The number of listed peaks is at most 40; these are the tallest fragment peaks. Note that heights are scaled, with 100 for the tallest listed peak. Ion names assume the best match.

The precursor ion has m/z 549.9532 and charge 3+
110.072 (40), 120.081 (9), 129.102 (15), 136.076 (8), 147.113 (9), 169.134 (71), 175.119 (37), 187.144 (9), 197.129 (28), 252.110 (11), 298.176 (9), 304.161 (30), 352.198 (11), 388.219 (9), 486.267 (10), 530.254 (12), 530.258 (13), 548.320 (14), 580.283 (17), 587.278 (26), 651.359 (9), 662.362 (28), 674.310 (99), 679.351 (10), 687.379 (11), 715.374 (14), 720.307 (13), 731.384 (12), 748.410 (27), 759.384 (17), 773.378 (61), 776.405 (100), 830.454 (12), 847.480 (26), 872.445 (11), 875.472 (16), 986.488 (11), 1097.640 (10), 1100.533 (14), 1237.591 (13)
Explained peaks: 175.119 y1 +R, 304.161 y2 +E, 530.258 y4 +PE, 587.278 y5 +G, 674.310 y6 +S, 773.378 y7 +V, 872.445 y8 +V, 986.488 y9 +N, 1100.533 y10 +N, 1237.591 y11 +H, 197.129 b2 +PV, 298.176 b3 +T, 548.320 b5 +IH, 662.362 b6 +N, 776.405 b7 +N, 875.472 b8 +V, 759.384 b7-NH3, 169.134 a2, 748.410 a7, 847.480 a8, 252.110 internal HN, 352.198 internal TIH, 110.072 immonium H
Proposed peptide: PVTIHNNVVSGPEER
Certainty: very strong
Mods: none
Elemental formula: C70H114N22O24
Error: +0.1 ppm
Explained intensity: 79%
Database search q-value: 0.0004
Measured neutral mass: 1646.838 Da

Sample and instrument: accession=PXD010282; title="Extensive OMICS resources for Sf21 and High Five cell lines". Organisms in this study: Spodoptera frugiperda and Trichoplusia ni. Sample details: strain: Sf21; material: cells; extract: tryptic peptides, high pH reversed-phase prefractionated; method: MaxQuant Andromeda peak list, HCD FTMS. Protease: trypsin. Note that fragments of known charge are reported as if singly charged.